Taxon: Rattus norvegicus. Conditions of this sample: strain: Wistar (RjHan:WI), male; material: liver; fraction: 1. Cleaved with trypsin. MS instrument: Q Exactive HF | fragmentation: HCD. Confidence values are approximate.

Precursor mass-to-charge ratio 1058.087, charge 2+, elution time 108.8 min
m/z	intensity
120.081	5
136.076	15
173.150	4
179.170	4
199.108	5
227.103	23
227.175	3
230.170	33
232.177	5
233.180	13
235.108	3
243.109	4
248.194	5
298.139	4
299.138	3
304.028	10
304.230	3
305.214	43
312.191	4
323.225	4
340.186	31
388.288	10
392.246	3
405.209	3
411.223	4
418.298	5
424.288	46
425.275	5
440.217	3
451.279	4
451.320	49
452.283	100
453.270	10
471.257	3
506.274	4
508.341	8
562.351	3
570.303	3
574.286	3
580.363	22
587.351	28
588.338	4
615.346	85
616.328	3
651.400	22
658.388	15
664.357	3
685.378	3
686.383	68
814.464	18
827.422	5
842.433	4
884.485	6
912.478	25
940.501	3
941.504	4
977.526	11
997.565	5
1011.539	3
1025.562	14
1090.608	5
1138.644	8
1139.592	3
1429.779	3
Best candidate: (tmtpro)-FYAPELLYYAEK(tmtpro) 0.99
PTMs: a TMTpro tag on the N-terminus and a TMTpro tag on K12; Molecular formula: C91[13C]14H153N15[15N]4O26; Monoisotopic mass: 2114.1585 Da; Explained intensity: 79%; Cleavages seen: 10 of 11; Taxon: Rattus norvegicus; Measured neutral mass: 2114.159 Da; Peptide ends: one end was not made by the enzyme; Stretches of unproven order: P4-E5
Ion assignments: 120.081 (imm(F)) | 136.076 (imm(Y)) | 199.108 (PE-CO internal) | 227.103 (PE internal) | 227.175 (LL internal) | 235.108 (YA internal) | 298.139 (APE internal) | 305.214 (intact tag) | 340.186 (PEL internal) | 411.223 (APEL internal) | 424.288 (a1+) | 440.217 (LYY internal) | 451.320 (y1+) | 452.283 (b1+) | 453.270 (PELL internal) | 562.351 (y2-H2O+) | 580.363 (y2+) | 587.351 (a2+) | 615.346 (b2+) | 651.400 (y3+) | 658.388 (a3+) | 686.383 (b3+) | 814.464 (y4+) | 884.485 (a5+) | 912.478 (b5+) | 977.526 (y5+) | 997.565 (a6+) | 1025.562 (b6+) | 1090.608 (y6+) | 1138.644 (b7+) | 1429.779 (y9+)